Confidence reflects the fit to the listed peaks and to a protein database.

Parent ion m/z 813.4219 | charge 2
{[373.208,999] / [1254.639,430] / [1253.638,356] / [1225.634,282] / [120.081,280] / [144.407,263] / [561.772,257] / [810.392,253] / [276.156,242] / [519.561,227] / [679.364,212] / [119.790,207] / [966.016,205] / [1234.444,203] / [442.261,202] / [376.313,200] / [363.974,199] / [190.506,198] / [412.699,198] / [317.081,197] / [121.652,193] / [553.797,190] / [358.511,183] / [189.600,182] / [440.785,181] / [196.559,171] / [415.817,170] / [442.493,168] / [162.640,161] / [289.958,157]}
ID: DRFLFMTQTLPEK (probable)
Modifications: none; Calculated monoisotopic mass: 1624.8283 Da; Precursor mass error: +0.6 ppm; Matched intensity: 41%; Measured neutral mass: 1624.829 Da; Residues whose order the peaks leave open: D1-F5, T7-L10, E12-K13
What each peak is: 276.156 (y2 +EK); 373.208 (y3 +P); 679.364 (b5); 810.392 (b6 +M); 1253.638 (b10); 561.772 (b9-H2O²⁺); 120.081 (immonium F); 1254.639 (b10 M+1)

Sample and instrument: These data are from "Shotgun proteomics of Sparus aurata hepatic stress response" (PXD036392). The sample originates from Sparus aurata. Experimental condition: material: liver; trial: overcrowding; time: 54 days. Enzymatic digestion was performed using trypsin. The instrument in this experiment was Q Exactive.